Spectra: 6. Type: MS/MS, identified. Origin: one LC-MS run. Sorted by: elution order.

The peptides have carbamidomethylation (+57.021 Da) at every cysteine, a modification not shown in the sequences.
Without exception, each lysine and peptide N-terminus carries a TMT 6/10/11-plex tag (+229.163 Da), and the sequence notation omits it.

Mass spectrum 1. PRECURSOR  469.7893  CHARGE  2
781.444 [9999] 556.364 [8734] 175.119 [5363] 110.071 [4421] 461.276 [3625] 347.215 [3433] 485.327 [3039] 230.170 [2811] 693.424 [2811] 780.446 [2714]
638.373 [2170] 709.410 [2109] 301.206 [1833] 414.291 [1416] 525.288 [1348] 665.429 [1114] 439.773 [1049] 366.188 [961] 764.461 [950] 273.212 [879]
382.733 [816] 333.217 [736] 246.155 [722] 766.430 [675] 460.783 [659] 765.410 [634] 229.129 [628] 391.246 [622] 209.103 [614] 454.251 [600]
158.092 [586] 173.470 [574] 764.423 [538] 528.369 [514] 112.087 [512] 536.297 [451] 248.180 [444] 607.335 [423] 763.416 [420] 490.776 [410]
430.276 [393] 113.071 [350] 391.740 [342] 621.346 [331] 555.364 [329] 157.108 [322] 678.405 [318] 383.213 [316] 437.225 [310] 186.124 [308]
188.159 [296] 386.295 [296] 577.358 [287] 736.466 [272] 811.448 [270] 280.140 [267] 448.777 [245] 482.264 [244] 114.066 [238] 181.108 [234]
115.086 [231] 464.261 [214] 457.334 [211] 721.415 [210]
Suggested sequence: ALAAHAR [near certain, 99%]
Ions assigned:
110.071: imm. H
112.087: imm. R-17
157.108: y1-18
158.092: y1-17
175.119: y1
181.108: int. AH-28
209.103: int. AH
229.129: y2-17
230.170: cleaved tag
246.155: y2
273.212: a1
280.140: int. AAH
301.206: b1
347.215: b5^2
366.188: y3-17
382.733: b6^2
383.213: y3
386.295: a2
414.291: b2
437.225: y4-17
454.251: y4
457.334: a3
460.783: prec-18^2
461.276: prec-17^2
485.327: b3
525.288: y5
528.369: a4
556.364: b4
621.346: y6-17
638.373: y6
665.429: a5
693.424: b5
736.466: a6
764.461: b6

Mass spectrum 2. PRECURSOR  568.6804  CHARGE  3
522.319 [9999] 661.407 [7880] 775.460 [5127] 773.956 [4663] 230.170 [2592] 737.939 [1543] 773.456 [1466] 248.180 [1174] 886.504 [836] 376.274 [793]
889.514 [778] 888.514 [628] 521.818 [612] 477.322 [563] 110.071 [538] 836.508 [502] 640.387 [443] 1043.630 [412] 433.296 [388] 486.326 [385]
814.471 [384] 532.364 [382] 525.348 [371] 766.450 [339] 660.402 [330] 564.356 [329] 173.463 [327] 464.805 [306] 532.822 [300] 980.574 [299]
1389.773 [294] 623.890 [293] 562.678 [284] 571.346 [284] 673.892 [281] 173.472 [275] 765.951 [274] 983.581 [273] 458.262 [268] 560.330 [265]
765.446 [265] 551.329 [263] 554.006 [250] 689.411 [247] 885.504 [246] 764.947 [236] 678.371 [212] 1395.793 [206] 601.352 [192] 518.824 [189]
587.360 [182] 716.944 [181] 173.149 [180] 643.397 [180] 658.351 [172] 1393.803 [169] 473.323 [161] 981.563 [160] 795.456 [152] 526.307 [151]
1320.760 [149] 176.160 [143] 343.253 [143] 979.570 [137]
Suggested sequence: PMLKDPSTK [near certain, 99%]
Ions assigned:
230.170: cleaved tag
376.274: y1
458.262: b2
464.805: b4^2
477.322: y2
522.319: b5^2
562.678: prec-18^3
564.356: y3
571.346: b3
623.890: y7^2
643.397: y4-18
661.407: y4
689.411: y8^2
1043.630: b5

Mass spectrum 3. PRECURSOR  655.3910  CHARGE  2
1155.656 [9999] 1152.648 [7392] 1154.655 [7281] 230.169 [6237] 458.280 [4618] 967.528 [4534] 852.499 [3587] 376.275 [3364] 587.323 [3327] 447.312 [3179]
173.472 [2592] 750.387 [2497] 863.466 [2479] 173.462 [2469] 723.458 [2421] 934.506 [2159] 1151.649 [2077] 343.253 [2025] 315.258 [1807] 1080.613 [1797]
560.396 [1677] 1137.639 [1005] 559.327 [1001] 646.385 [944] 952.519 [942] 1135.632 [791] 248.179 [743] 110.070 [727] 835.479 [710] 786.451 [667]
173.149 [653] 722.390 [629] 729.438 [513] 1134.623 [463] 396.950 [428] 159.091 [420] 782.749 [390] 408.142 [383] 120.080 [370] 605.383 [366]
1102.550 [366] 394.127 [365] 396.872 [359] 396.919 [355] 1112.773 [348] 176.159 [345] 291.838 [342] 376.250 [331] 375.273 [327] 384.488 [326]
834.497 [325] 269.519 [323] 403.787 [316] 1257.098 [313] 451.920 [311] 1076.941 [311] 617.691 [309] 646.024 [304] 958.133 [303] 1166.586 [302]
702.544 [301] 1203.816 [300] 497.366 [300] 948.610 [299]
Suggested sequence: IDEYLAK [near certain, 99%]
Ions assigned:
230.169: cleaved tag
315.258: a1
343.253: b1
376.275: y1
408.142: int. DEY
447.312: y2
458.280: b2
559.327: a3
560.396: y3
587.323: b3
646.385: prec-18^2
722.390: a4
723.458: y4
750.387: b4
834.497: y5-18
835.479: y5-17
852.499: y5
863.466: b5
934.506: b6
967.528: y6

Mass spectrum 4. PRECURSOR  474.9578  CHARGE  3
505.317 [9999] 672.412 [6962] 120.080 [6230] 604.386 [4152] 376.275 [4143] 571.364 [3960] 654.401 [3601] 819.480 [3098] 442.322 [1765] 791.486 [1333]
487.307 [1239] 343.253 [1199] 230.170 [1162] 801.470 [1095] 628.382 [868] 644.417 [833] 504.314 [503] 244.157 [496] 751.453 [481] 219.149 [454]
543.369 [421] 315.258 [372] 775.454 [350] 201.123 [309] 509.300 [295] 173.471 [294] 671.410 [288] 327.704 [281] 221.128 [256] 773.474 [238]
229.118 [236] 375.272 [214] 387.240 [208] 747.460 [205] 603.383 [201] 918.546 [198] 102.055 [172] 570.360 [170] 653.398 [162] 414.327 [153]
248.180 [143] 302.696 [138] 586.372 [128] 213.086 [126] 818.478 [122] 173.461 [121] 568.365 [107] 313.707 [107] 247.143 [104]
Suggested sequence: LVETFVEK [near certain, 99%]
Ions assigned:
102.055: imm. E
120.080: imm. F
201.123: int. VE-28
219.149: int. FV-28
229.118: int. VE
230.170: cleaved tag
244.157: y2-18^2
247.143: int. FV
302.696: y3^2
315.258: a1
343.253: b1
376.275: y1
414.327: a2
442.322: b2
487.307: y2-18
505.317: y2
543.369: a3
571.364: b3
586.372: y3-18
604.386: y3
644.417: a4
654.401: b4-18
672.412: b4
751.453: y4
791.486: a5
801.470: b5-18
819.480: b5
918.546: b6

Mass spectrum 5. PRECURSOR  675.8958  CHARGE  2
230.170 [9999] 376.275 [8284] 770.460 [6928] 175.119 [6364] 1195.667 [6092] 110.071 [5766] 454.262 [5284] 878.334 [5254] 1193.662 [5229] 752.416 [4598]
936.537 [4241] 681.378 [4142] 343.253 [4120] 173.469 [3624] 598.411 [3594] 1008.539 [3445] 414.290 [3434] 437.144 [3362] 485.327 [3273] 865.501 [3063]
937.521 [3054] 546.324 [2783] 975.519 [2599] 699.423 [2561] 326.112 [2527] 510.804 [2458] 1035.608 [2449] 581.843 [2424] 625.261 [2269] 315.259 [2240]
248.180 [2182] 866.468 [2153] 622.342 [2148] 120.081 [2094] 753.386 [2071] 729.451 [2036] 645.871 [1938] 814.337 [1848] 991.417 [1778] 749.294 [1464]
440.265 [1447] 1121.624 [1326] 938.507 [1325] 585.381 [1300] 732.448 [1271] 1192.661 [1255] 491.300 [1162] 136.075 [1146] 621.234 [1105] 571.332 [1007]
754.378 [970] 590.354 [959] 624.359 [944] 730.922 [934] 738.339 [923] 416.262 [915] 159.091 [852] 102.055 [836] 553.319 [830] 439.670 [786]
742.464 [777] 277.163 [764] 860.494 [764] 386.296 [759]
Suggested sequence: LAALMMDK [near certain, 99%]
Ions assigned:
230.170: cleaved tag
315.259: a1
343.253: b1
376.275: y1
386.296: a2
414.290: b2
485.327: b3
491.300: y2
598.411: b4
622.342: y3
729.451: b5
753.386: y4
860.494: b6
866.468: y5
975.519: b7
1008.539: y7

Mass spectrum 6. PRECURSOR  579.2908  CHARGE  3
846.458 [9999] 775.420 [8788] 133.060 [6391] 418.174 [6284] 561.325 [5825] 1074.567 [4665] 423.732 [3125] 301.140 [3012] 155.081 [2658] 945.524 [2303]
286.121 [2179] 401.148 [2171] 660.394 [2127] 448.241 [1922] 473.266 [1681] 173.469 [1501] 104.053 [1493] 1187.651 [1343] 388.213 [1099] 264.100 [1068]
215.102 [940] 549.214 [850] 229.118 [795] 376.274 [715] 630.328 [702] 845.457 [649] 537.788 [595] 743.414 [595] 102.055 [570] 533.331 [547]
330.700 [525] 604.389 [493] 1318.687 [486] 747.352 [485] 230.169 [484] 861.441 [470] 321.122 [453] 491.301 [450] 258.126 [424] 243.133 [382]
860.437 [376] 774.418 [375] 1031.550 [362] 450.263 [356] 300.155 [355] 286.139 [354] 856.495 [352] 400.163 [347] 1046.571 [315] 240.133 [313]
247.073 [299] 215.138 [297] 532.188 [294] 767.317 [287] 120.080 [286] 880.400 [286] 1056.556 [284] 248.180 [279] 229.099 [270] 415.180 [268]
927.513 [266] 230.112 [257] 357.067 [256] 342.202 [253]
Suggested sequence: SMIVDAVELMPGMN [near certain, 99%]
Ions assigned:
102.055: imm. E
104.053: imm. M
133.060: y1
155.081: int. PG
215.102: int. VD
215.138: int. EL-28
229.099: int. MP
229.118: int. VE
230.169: cleaved tag
243.133: int. EL
247.073: y2-17
264.100: y2
286.121: int. MPG
286.139: int. VDA
300.155: int. AVE
321.122: y3
342.202: int. VEL
400.163: y4-18
401.148: y4-17
415.180: int. DAVE
418.174: y4
448.241: b2
532.188: y5-17
533.331: a3
549.214: y5
561.325: b3
660.394: b4
775.420: b5
846.458: b6
927.513: b7-18
945.524: b7
1046.571: a8
1056.556: b8-18
1074.567: b8
1187.651: b9
1318.687: b10

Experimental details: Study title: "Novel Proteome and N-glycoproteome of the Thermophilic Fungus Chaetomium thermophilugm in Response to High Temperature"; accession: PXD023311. Species of origin: Thermochaetoides thermophila. Experimental condition: strain: CGMCC 3.17990; material: mycelium; medium: CCM medium; time: 3 days growth; temperature: 30, 50 and 55 °C mixed in one TMT set; fraction: 2. Cleavage enzyme: trypsin. Which instrument and fragmentation? Q Exactive Plus and HCD.